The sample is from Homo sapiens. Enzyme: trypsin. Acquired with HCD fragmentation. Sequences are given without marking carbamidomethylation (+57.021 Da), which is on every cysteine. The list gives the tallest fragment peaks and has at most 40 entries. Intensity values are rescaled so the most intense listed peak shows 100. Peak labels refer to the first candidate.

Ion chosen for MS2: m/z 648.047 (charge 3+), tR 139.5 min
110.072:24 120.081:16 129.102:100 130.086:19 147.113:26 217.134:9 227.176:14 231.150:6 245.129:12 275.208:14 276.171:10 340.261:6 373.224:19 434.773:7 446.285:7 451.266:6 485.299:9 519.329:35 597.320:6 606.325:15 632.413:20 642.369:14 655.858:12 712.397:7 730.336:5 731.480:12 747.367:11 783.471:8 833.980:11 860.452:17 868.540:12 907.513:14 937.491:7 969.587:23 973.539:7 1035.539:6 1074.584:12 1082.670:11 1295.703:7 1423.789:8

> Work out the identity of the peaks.
147.11 [y1]; 275.21 [y2]; 519.33 [y4]; 632.41 [y5]; 731.48 [y6]; 868.54 [y7]; 434.77 [y7(2+)]; 969.59 [y8]; 485.30 [y8(2+)]; 1082.67 [y9]; 833.98 [y14(2+)]; 907.51 [y15(2+)]; 276.17 [b2]; 747.37 [b6]; 860.45 [b7]; 973.54 [b8]; 1074.58 [b9]; 606.33 [b10(2+)]; 655.86 [b11(2+)]; 1423.79 [b12]; 712.40 [b12(2+)]; 129.10 [y1-18]; 130.09 [y1-17]; 730.34 [b6-17]; 597.32 [b10-18(2+)]; 642.37 [precursor-17(3+)]; 217.13 [int(PF-28)]; 227.18 [int(LI)]; 245.13 [int(PF)]; 373.22 [int(PFK)]; 451.27 [int(ITHV)]; 110.07 [imm H]; 120.08 [imm F]

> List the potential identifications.
KFDLDQLITHVLPFKK - high

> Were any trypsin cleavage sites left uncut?
2 missed, following K1 and K15.